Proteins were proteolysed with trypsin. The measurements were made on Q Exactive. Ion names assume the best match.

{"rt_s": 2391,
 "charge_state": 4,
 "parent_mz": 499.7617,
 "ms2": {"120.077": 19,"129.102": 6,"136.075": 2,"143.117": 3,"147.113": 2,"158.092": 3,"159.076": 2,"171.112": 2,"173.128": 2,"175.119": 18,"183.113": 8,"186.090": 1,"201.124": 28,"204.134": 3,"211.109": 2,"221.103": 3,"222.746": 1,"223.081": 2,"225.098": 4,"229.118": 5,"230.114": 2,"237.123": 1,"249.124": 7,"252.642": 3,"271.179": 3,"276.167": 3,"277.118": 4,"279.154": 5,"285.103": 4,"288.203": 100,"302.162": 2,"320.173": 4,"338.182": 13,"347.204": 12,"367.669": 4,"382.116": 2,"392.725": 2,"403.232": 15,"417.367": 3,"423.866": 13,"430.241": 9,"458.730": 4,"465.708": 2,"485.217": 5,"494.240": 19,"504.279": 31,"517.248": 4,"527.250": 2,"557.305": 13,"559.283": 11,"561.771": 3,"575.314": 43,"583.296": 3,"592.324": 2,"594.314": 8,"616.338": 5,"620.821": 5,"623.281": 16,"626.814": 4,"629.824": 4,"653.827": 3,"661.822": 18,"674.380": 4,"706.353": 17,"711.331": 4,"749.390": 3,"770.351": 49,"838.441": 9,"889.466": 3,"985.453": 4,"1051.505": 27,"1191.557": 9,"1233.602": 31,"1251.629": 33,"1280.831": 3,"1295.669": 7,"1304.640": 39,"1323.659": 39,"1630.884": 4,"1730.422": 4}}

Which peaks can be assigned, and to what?
175.119	y1 +R
288.203	y2 +L
403.232	y3 +D
504.279	y4 +T
252.642	y4^2
575.314	y5 +A
674.380	y6 +V
201.124	b2 +IS
338.182	b3 +H
485.217	b4 +M(+15.99)
1051.505	b9
1251.629	b11 +LS
661.822	b12^2 +A
158.092	y1-NH3
271.179	y2-NH3
557.305	y5-H2O
279.154	y5-H2O^2
889.466	y16-H2O^2
183.113	b2-H2O
320.173	b3-H2O
517.248	b9-H2O^2
1233.602	b11-H2O
1304.640	b12-H2O
173.128	a2
143.117	internal AV-CO
159.076	internal SA
171.112	internal AV
225.098	internal SH
285.103	internal HM(+15.99)

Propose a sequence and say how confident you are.
ISHM(+15.99)PSRPELSAVATDLR [very strong]
Likely interfering peptide: EVFEM(+15.99)ATR (2+, m/z 499.73): b2 229.118, y2 276.167, y3 347.204, y4 494.240, y5 623.281, y6 770.351